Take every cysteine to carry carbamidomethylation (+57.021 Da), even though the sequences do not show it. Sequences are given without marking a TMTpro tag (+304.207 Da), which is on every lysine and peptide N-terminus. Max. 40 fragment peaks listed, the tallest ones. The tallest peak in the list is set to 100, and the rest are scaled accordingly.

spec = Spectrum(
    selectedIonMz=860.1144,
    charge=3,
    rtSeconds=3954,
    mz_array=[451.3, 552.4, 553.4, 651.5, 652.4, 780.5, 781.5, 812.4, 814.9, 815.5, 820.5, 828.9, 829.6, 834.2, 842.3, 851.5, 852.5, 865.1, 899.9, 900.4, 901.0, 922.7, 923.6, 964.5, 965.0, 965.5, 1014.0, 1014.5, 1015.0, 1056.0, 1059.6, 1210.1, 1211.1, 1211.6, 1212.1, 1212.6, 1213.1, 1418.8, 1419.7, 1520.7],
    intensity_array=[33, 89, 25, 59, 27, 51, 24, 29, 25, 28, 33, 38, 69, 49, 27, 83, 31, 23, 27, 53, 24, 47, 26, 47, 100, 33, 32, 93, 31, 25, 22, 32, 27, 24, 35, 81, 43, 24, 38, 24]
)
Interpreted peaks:
451.3: y1
552.4: y2
651.5: y3
780.5: y4
851.5: y5
922.7: y6
1059.6: y7
1419.7: y11
1520.7: y12
834.2: y13^2
812.4: b4
1418.8: b10
828.9: b12^2
900.4: b14^2
964.5: b15^2
1014.0: b16^2
1056.0: b17-NH3^2 or b17-H2O^2
553.4: y2 13C
781.5: y4 13C
852.5: y5 13C
923.6: y6 13C
Peptide: QYTDVFTGSDTHAAEVTK (99%)
PTMs: only the fixed ones; Backbone bonds with an ion: 12 of 17; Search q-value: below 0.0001; Source protein: Cysteine dioxygenase (KY5_6357c, A0A291QIV5); Residues whose order the peaks leave open: Q1-D4, G8-D10

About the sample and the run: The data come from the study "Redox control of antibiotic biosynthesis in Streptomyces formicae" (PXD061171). The sample analysed here came from Streptomyces formicae. Sample conditions: material: whole-cell biomass; medium: SFM agar; time: 5 days growth. The protein sample was treated with trypsin for digestion. For these measurements the instrument was Orbitrap Eclipse and fragmentation was done by CID. Fragment tolerance: 0.5 m/z.